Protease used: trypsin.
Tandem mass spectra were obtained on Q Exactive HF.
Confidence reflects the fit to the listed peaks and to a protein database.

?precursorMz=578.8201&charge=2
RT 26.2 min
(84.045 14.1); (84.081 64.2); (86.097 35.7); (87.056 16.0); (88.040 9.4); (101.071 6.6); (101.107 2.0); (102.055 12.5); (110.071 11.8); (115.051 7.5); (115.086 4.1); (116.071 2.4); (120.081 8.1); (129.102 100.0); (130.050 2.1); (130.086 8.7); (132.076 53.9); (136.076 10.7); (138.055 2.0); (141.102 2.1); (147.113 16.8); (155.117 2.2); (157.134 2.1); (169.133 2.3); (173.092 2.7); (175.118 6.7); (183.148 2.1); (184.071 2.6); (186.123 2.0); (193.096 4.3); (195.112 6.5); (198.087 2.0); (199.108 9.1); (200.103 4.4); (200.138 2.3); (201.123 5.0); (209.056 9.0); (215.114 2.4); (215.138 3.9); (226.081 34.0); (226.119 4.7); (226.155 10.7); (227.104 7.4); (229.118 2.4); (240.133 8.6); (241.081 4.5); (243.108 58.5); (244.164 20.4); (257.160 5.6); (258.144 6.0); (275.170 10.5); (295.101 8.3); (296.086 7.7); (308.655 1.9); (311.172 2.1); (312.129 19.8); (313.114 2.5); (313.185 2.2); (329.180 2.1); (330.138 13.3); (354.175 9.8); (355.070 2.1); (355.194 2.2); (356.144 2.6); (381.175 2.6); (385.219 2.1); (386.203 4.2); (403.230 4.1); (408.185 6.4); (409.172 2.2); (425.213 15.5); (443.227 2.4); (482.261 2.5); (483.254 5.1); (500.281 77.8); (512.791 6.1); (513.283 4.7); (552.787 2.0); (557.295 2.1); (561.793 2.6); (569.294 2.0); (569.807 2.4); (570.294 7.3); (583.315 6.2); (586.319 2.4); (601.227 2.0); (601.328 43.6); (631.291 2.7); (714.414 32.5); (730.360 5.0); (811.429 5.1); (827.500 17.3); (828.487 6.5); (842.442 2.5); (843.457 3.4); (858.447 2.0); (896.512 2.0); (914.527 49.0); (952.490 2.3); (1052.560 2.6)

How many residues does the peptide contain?
Its length is 10 residues.

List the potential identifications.
NQSLITPQQK (confident, 99%)

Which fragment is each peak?
84.045 is imm(Q-NH3), 84.081 is imm(K-NH3), 86.097 is imm(L/I), 87.056 is a1, 101.071 is imm(Q), 101.107 is imm(K), 129.102 is y1-H2O, 130.086 is y1-NH3, 147.113 is y1, 199.108 is int TP, 201.123 is int SL, 215.114 is a2, 215.138 is int IT, 226.081 is b2-NH3, 226.119 is int PQ, 243.108 is b2, 257.160 is y2-H2O, 258.144 is y2-NH3, 275.170 is y2, 311.172 is int QSL-H2O, 312.129 is b3-H2O, 313.114 is b3-NH3, 329.180 is int QSL, 330.138 is b3, 354.175 is int PQQ, 385.219 is y3-H2O, 386.203 is y3-NH3, 403.230 is y3, 425.213 is b4-H2O, 443.227 is b4, 483.254 is y4-NH3, 500.281 is y4, 512.791 is y9-H2O(2+), 513.283 is y9-NH3(2+), 569.807 is prec-H2O(2+), 583.315 is y5-H2O, 601.328 is y5, 714.414 is y6, 827.500 is y7, 896.512 is y8-H2O, 914.527 is y8

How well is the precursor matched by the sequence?
The calculated m/z is 578.8197, so the error is +0.7 ppm.

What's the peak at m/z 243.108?
That peak, m/z 243.108, is b2: the first 2 residues (NQ), charge 1+.

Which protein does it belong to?
Chromo domain-containing protein (A0A7M7Q2S7), residues 690 to 699; the same sequence is also encoded elsewhere (other genes: 6).

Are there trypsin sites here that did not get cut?
Zero missed sites.